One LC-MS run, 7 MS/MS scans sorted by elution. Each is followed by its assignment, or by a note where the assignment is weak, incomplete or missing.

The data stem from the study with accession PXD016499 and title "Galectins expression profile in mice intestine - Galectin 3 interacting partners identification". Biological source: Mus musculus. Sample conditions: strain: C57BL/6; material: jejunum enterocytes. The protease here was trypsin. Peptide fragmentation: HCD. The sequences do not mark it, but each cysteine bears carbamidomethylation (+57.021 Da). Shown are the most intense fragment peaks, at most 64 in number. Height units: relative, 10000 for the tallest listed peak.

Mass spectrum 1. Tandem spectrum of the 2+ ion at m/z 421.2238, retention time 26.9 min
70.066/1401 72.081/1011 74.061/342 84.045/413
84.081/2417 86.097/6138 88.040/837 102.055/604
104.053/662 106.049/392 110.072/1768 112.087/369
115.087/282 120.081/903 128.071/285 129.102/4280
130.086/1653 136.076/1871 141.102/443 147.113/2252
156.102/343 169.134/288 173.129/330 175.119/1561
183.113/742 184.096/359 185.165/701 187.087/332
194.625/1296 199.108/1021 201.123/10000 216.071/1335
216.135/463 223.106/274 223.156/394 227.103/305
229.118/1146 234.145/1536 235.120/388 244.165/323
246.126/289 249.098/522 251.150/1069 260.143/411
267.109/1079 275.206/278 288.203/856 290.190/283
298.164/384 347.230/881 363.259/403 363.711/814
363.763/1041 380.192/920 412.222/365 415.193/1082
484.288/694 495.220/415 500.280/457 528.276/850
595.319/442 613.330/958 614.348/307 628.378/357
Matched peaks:
  147.11 y1
  234.15 y2
  347.23 y3
  484.29 y4
  613.33 y5
  363.71 y6++
  229.12 b2
  495.22 b4
  129.10 y1-H2O
  130.09 y1-NH3
  216.14 y2-H2O
  595.32 y5-H2O
  298.16 y5-H2O++
  88.04 a1
  201.12 a2
  412.22 parent-H2O++
  223.16 internal HL-CO
  249.10 internal EH-H2O
  251.15 internal HL
  267.11 internal EH
  380.19 internal LEH
  84.05 immonium E-H2O
  84.08 immonium K-NH3
  86.10 immonium L/I
  102.06 immonium E
  110.07 immonium H
First choice: DLEHLSK
Confidence: fairly confident, 95%
Elemental formula: C36H60N10O13 | Monoisotopic mass: 840.4341 Da | Taxon: Mus musculus

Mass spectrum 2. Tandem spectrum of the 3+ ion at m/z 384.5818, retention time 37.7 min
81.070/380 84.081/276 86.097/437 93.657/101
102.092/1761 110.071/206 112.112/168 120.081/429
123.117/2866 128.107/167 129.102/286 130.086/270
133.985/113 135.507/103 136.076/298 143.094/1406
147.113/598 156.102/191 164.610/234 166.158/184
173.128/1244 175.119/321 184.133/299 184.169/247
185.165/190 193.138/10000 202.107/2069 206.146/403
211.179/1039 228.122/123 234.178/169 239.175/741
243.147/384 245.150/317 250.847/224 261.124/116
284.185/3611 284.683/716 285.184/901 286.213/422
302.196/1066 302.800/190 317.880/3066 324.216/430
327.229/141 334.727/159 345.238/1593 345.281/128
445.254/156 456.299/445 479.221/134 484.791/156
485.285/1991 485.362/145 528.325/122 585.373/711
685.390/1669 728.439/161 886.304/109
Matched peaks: no ion series assigned
First choice: no reliable match

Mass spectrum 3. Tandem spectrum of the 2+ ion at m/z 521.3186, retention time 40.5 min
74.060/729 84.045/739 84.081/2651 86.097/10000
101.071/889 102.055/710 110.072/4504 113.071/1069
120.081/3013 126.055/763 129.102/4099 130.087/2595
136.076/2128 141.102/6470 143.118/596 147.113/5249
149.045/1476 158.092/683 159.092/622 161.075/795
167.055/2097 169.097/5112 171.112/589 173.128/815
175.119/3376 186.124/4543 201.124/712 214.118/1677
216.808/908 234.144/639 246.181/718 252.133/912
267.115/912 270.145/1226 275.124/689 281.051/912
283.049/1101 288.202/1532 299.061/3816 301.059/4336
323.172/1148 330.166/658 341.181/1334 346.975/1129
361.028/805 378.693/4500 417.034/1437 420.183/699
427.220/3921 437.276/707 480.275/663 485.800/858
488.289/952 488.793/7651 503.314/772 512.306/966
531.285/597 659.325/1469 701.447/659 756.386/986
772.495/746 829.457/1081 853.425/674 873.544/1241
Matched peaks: no ion series assigned
First choice: no confident match

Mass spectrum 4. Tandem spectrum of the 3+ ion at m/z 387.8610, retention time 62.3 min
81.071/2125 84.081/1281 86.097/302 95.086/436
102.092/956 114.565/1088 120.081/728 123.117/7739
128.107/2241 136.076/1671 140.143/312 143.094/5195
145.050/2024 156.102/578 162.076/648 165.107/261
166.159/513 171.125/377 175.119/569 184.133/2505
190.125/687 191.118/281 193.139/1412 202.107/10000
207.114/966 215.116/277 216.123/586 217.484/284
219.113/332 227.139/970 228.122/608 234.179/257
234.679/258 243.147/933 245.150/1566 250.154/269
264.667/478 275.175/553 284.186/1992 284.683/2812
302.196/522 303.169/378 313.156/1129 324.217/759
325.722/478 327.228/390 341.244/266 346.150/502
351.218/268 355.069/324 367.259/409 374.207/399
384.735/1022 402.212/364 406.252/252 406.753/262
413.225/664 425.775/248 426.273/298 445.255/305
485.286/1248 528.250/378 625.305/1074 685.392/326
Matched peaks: no ion series assigned
First choice: unknown

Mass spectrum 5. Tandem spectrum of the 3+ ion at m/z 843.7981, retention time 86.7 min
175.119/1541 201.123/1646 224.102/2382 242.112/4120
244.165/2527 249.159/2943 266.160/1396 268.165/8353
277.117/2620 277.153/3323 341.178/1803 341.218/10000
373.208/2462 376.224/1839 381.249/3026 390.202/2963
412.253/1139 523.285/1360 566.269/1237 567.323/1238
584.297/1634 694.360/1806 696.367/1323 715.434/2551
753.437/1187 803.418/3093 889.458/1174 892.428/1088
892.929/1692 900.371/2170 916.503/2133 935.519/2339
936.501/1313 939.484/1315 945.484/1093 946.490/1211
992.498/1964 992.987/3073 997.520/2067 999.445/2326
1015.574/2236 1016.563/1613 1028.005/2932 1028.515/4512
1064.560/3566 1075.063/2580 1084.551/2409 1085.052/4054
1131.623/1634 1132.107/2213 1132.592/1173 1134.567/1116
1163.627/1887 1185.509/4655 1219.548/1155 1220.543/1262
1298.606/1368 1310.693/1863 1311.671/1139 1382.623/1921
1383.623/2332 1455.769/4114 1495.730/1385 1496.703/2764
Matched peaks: no ion series assigned
First choice: unidentified
Some peaks fit a peptide that may have been co-isolated: YIVFVEGYPLTISGK [z=2] - b2 277.15, b3 376.22, y7 715.43, y9 935.52, y10 1064.56, y11 1163.63, y12 1310.69

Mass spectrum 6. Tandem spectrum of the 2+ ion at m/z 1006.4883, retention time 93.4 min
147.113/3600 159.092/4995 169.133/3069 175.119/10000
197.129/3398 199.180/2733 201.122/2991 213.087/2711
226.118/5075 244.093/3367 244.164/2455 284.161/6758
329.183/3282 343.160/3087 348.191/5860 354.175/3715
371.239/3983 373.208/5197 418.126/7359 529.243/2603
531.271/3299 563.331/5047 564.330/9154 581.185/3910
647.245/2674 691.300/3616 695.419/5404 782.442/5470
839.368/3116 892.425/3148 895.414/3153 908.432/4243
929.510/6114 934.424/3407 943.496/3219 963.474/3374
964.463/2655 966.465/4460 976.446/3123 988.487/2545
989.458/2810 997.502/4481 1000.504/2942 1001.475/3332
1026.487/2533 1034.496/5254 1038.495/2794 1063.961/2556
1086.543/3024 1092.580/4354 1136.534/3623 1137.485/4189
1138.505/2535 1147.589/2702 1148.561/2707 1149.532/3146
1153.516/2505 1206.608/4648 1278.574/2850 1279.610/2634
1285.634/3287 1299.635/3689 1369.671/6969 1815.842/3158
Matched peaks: no ion series assigned
First choice: unidentified

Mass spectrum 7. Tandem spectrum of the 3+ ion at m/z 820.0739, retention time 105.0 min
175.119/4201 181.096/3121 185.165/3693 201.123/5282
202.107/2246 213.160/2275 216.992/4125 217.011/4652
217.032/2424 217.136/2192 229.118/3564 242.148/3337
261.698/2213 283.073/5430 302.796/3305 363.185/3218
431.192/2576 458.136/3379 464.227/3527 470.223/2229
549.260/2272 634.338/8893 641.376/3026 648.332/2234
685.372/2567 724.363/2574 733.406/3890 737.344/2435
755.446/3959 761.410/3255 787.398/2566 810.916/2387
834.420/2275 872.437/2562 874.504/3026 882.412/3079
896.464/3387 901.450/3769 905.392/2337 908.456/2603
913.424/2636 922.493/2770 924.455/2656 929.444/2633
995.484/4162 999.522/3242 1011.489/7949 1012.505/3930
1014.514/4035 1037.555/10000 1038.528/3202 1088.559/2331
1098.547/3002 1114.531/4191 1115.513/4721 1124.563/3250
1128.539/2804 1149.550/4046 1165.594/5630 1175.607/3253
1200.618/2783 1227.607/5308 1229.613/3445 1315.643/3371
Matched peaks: no ion series assigned
First choice: unidentified